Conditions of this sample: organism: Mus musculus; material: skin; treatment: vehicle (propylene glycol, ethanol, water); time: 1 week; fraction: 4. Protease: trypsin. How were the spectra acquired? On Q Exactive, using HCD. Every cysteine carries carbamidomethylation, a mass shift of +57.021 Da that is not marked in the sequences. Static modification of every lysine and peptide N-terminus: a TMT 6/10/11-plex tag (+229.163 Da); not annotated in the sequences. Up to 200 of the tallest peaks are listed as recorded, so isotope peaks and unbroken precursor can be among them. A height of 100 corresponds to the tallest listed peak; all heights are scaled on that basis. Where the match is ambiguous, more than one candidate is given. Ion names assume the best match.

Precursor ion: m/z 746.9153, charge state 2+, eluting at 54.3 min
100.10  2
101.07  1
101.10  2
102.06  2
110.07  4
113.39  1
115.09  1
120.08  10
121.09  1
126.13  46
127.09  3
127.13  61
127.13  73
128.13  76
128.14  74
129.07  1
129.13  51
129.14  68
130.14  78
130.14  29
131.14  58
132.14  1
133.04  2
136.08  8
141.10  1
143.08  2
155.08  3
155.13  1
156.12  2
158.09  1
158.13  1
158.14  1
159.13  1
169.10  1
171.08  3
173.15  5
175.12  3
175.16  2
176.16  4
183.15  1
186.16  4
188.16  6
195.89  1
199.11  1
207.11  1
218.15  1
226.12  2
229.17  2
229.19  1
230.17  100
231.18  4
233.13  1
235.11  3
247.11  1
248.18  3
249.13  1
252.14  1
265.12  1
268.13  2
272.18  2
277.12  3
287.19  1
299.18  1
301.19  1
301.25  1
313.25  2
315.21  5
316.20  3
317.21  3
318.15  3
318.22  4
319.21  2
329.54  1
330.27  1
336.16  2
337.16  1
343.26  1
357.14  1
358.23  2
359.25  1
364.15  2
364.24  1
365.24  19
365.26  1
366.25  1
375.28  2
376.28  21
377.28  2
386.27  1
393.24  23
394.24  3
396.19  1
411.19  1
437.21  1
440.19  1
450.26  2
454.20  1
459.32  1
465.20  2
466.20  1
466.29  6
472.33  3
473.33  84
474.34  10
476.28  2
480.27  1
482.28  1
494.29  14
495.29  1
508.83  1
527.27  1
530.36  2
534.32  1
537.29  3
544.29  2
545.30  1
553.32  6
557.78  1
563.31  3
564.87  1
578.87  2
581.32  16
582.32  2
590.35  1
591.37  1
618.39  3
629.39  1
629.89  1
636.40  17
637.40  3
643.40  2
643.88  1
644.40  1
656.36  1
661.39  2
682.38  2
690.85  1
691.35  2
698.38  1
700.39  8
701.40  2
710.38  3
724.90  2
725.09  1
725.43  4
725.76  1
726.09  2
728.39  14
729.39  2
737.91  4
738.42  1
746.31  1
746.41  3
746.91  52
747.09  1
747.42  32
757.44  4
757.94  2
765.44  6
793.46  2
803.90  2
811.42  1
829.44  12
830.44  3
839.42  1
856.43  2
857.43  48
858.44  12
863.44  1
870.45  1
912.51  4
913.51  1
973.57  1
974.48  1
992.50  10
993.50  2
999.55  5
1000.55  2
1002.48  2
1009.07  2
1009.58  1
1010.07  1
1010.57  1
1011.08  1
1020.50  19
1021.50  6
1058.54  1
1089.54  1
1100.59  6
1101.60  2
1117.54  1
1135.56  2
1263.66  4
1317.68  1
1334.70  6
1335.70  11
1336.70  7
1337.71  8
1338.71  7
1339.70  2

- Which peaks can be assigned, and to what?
  y1 +K 376.28 | y2 +P 473.33 | y3 +Y 636.40 | y4 +E 765.44 | y5 +F 912.51 | y6 +S 999.55 | y7 +T 1100.59 | b1 +Y 393.24 | b2 +T 494.29 | b3 +S 581.32 | b4 +F 728.39 | b5 +E 857.43 | b6 +Y 1020.50 | y1-17 359.25 | y3-18 618.39 | b2-18 476.28 | b3-18 563.31 | b4-18 710.38 | b5-18 839.42 | b6-18 1002.48 | a1 365.24 | a2 466.29 | a3 553.32 | a4 700.39 | a5 829.44 | a6 992.50 | p-18^2 737.91 | p^2 746.91 | SF-28 internal 207.11 | SF internal 235.11 | FE-28 internal 249.13 | FE internal 277.12 | TSF-18 internal 318.15 | TSF internal 336.16 | SFE internal 364.15 | FEY internal 440.19 | TSFE internal 465.20 | Imm-E 102.06 | Imm-F 120.08 | Imm-Y 136.08 | intact tag 230.17 | reporter ion 126.13 | reporter ion 127.13 | reporter ion 127.13 | reporter ion 128.13 | reporter ion 128.14 | reporter ion 129.13 | reporter ion 129.14 | reporter ion 130.14 | reporter ion 130.14 | reporter ion 131.14 | Imm-F isotope 121.09 | reporter ion isotope 132.14 | intact tag isotope 231.18 | a1 isotope 366.25 | y1 isotope 377.28 | b1 isotope 394.24 | TSFE internal isotope 466.20 | y2 isotope 474.34 | b2 isotope 495.29 | b3 isotope 582.32 | y3 isotope 637.40 | a4 isotope 701.40 | b4 isotope 729.39 | p^2 isotope 747.42 | a5 isotope 830.44 | b5 isotope 858.44 | y5 isotope 913.51 | a6 isotope 993.50 | y6 isotope 1000.55 | b6 isotope 1021.50 | y7 isotope 1101.60

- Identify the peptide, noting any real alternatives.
  YTSFEYPK 99%